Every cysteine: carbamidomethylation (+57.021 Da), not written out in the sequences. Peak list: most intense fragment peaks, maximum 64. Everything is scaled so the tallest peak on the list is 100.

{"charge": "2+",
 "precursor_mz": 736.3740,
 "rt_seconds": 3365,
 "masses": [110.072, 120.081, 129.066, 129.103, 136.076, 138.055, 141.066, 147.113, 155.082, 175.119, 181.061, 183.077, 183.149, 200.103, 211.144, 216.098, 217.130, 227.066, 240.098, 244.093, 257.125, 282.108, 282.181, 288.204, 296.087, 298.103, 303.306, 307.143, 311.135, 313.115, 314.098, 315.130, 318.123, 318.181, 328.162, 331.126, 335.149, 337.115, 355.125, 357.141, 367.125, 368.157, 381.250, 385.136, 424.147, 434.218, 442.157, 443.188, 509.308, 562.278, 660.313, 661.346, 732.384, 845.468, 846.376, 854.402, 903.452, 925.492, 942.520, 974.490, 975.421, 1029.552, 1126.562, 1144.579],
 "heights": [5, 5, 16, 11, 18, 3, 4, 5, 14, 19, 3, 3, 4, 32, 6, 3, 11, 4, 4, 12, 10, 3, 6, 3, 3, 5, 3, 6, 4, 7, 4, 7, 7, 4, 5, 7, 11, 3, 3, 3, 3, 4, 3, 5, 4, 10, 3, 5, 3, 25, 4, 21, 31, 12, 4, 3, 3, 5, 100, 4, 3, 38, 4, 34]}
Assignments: y1 +R (175.119), y2 +C (335.149), y3 +V (434.218), y4 +Q (562.278), y5 +V (661.346), y6 +A (732.384), y7 +L (845.468), y8 +P (942.520), y9 +S (1029.552), y10 +D (1144.579), b2 +AG (129.066), b3 +A (200.103), b4 +Q (328.162), b5 +D (443.188), y2-NH3 (318.123), y8-NH3 (925.492), y10-H2O (1126.562), b4-NH3 (311.135), int. PL-CO (183.149), int. PL (211.144), int. QD-CO (216.098), int. QD (244.093), int. GAQ (257.125), int. PLA (282.181), int. QDS-H2O (313.115), int. AQD (315.130), int. QDS (331.126), int. PLAV (381.250), int. PLAVQ (509.308)
Best hit: AGAQDSPLAVQVCR (confidence 0.99)
Molecular formula: C60H102N20O21S; Calculated monoisotopic mass: 1470.7249 Da; Precursor error: +5.8 ppm; Explained intensity: 72%; Backbone bonds with an ion: 12 of 13; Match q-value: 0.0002; Measured neutral mass: 1470.733 Da; Stretches of unproven order: A1-G2

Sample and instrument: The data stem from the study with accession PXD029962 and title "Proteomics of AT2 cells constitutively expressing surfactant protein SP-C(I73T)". Species sampled: Mus musculus. Experimental condition: strain: C57BL/6J; material: isolated lung alveolar type 2 cells; genotype: wild type (WT/CreERT). Digestion: trypsin. Acquired on Q Exactive HF with HCD.